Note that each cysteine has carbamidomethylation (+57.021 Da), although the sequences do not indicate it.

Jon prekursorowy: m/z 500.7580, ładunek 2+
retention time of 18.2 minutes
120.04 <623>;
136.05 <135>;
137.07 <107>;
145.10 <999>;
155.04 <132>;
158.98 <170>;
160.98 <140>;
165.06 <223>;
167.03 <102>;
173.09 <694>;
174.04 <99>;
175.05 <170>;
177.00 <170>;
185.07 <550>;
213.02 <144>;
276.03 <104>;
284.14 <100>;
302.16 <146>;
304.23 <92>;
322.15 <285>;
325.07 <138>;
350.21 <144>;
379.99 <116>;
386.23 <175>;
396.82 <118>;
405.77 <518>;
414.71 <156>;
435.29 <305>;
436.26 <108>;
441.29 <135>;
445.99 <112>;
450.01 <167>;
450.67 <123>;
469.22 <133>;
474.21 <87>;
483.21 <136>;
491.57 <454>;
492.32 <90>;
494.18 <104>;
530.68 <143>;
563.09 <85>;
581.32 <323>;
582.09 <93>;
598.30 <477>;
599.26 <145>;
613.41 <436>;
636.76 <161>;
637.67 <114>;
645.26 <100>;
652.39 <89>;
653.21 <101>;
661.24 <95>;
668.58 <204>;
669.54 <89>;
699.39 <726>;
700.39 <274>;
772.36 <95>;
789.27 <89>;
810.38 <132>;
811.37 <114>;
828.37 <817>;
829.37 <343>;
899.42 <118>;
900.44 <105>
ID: TAETYLHR(+10)
Probability correct: 99%
Elemental formula: C37[13C]6H67N9[15N]4O14; Calculated mass: 999.5013 Da; Precursor error: +0.1 ppm; Share of listed intensity explained: 55%; Cleavages seen: 7 of 7; Protein's organism: Saccharomyces cerevisiae; Observed mass: 999.501 Da
Peak annotations:
| m/z | ion |
|---|---|
| 185.07 | y1+ |
| 322.15 | y2+ |
| 435.29 | y3+ |
| 598.30 | y4+ |
| 699.39 | y5+ |
| 350.21 | y5++ |
| 828.37 | y6+ |
| 414.71 | y6++ |
| 899.42 | y7+ |
| 173.09 | b2+ |
| 302.16 | b3+ |
| 581.32 | y4-NH3+ |
| 810.38 | y6-H2O+ |
| 155.04 | b2-H2O+ |
| 284.14 | b3-H2O+ |
| 661.24 | b6-H2O+ |
| 145.10 | a2+ |
| 491.57 | p-H2O++ |
| 136.05 | immonium Y |
| 436.26 | y3+ 13C |
| 599.26 | y4+ 13C |
| 700.39 | y5+ 13C |
| 829.37 | y6+ 13C |

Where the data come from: Biological source: Saccharomyces cerevisiae. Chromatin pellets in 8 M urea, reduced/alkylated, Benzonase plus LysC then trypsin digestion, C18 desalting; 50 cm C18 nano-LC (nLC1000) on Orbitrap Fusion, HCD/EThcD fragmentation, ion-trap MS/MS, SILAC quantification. Conditions of this sample: material: chromatin fraction. The protein sample was treated with trypsin for digestion. The fragmentation method was HCD, and the measurements were made on Orbitrap Fusion. Expect fragment mass errors of up to 0.5 m/z.